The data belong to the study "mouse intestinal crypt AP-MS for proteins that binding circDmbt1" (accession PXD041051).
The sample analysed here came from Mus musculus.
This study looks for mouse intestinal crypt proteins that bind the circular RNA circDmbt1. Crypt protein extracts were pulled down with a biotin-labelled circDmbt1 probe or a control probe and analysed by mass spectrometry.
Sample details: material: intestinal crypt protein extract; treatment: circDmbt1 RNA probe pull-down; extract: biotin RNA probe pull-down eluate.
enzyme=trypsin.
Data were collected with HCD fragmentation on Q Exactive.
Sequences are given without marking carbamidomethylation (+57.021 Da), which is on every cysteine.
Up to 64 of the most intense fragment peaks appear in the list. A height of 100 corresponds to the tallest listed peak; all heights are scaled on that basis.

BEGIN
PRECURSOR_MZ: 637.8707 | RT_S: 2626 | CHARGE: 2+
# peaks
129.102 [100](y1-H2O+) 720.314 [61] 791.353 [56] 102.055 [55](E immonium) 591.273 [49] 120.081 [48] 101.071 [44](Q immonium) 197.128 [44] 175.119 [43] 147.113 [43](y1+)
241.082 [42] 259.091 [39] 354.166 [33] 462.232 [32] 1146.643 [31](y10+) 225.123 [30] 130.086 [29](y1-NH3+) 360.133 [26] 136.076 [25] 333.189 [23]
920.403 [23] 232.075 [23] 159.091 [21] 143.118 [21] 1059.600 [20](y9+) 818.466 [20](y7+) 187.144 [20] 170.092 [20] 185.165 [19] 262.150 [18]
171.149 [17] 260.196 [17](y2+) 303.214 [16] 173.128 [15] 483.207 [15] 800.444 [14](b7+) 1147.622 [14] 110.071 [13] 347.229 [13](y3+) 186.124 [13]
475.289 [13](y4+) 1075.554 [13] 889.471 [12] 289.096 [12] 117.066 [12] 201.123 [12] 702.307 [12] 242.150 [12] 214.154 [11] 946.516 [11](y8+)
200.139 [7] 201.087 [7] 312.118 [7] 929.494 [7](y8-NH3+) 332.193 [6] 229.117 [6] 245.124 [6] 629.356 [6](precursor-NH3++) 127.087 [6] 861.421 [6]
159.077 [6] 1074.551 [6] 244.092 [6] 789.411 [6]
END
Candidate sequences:
1. KSLQETIQSLK | 99%
Monoisotopic mass: 1273.7242 Da; Protein: Transmembrane protein 214 (Tmem214, Q8BM55)